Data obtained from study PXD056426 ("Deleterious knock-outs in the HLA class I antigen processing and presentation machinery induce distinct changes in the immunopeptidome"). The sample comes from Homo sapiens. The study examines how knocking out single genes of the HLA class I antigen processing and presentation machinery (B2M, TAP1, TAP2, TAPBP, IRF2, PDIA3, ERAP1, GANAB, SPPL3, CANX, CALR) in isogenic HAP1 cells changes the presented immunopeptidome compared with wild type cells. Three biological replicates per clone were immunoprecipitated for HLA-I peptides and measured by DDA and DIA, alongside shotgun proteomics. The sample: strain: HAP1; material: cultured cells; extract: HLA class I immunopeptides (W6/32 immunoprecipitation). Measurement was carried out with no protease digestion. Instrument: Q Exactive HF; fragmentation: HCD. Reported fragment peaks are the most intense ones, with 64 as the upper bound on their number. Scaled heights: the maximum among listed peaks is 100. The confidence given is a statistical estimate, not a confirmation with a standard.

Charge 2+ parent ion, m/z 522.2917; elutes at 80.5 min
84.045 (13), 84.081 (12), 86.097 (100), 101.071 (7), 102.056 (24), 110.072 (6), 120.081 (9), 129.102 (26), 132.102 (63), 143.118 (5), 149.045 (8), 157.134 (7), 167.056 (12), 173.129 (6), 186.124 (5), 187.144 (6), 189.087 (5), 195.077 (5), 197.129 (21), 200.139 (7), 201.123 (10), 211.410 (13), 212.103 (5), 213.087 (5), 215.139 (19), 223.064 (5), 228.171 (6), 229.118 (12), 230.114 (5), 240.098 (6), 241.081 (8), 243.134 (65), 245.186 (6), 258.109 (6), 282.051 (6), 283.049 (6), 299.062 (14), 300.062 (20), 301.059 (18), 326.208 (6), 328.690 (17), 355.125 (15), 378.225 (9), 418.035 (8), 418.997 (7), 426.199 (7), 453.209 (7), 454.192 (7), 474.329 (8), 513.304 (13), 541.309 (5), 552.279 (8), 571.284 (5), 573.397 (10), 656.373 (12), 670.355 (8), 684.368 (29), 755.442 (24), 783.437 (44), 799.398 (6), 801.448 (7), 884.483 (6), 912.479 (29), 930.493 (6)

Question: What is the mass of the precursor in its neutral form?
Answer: 1042.569 Da = 2 × (m/z − 1.00728).

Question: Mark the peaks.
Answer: 84.045: imm E-H2O | 84.081: imm K-NH3 | 86.097: imm L/I | 101.071: imm Q | 102.056: imm E | 132.102: y1 | 200.139: b2 | 243.134: y2-H2O | 426.199: b4-NH3 | 571.284: b5 | 656.373: a6 | 684.368: b6 | 755.442: a7 | 783.437: b7 | 884.483: a8 | 912.479: b8

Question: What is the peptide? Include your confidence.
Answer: KADQQLVEI - 85% / another sequence or form - 15%

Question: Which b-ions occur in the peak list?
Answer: b2, b5, b6, b7 and b8.

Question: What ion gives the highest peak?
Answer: m/z 86.097 is assigned as imm L/I, that is, the immonium ion of leucine or isoleucine.

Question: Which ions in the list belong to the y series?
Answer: y1.

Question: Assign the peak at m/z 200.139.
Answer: Peak at m/z 200.139, assigned b2: the first 2 residues (KA), charge 1+.